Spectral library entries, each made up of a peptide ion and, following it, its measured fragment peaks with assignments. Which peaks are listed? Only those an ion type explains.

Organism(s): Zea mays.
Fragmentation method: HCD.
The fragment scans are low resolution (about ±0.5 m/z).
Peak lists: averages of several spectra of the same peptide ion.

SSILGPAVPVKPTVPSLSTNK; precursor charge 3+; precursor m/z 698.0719
<peaks>
147.14; 12 "y1"
175.14; 14 "b2"
261.21; 9 "y2"
270.21; 81 "b3-18"
288.24; 32 "b3"
325.28; 54 "y6^2"
430.36; 11 "a5"
449.34; 12 "y4"
586.43; 16 "y11^2"
649.49; 11 "y6"
684.66; 67 "y13^2"
729.54; 10 "y7-17"
734.13; 15 "y14^2"
746.51; 66 "y7"
747.53; 22 "y7 iso1"
818.28; 48 "y16^2"
846.77; 96 "y17^2"
903.30; 46 "y18^2"
946.66; 14 "y9"
959.79; 8 "y19^2"
1043.69; 100 "y10"
1044.67; 41 "y10 iso1"
1171.73; 16 "y11"
1172.74; 9 "y11 iso1"
1367.87; 94 "y13"
1368.88; 50 "y13 iso1"
</peaks>
Estimated confidence: high